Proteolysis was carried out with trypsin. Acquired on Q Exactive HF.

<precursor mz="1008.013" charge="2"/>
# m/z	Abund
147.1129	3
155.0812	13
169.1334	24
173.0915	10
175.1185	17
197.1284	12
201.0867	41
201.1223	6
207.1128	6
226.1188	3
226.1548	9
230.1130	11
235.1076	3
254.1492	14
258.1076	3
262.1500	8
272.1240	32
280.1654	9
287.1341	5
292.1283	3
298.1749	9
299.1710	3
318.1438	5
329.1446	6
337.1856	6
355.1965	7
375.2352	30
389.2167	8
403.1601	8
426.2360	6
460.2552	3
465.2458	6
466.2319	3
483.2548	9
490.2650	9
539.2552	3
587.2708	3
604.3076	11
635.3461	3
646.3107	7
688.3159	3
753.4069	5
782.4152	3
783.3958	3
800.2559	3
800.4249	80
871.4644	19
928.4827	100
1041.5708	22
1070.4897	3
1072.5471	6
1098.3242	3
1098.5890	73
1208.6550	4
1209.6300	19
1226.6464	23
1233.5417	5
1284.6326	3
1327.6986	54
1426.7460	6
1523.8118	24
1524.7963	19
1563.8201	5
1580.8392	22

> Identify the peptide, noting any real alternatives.
#1 AEAYGPVTQGIGAPVNDLSR 0.99

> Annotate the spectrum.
{"y(1)": 175.1185, "y(2)": 262.1500, "y(3)": 375.2352, "y(4)": 490.2650, "y(5)": 604.3076, "y(7)": 800.4249, "y(8)": 871.4644, "y(9)": 928.4827, "y(10)": 1041.5708, "y(11)": 1098.5890, "y(12)": 1226.6464, "y(13)": 1327.6986, "y(15)": 1523.8118, "y(16)": 1580.8392, "b(2)": 201.0867, "b(3)": 272.1240, "y(5)-NH3": 587.2708, "y(7)-H2O": 782.4152, "y(7)-NH3": 783.3958, "y(12)-NH3": 1209.6300, "y(15)-H2O²⁺": 753.4069, "y(16)-NH3": 1563.8201, "a(2)": 173.0915, "int GP": 155.0812, "int PV-CO": 169.1334, "int PV": 197.1284, "int VT": 201.1223, "int AY-CO": 207.1128, "int GAP": 226.1188, "int TQ": 230.1130, "int AY": 235.1076, "int GPV": 254.1492, "int PVT-H2O": 280.1654, "int TQG": 287.1341, "int AYG": 292.1283, "int PVT": 298.1749, "int QGI": 299.1710, "int YGP": 318.1438, "int VND": 329.1446, "int GPVT": 355.1965, "int PVTQ": 426.2360, "int PVTQG": 483.2548}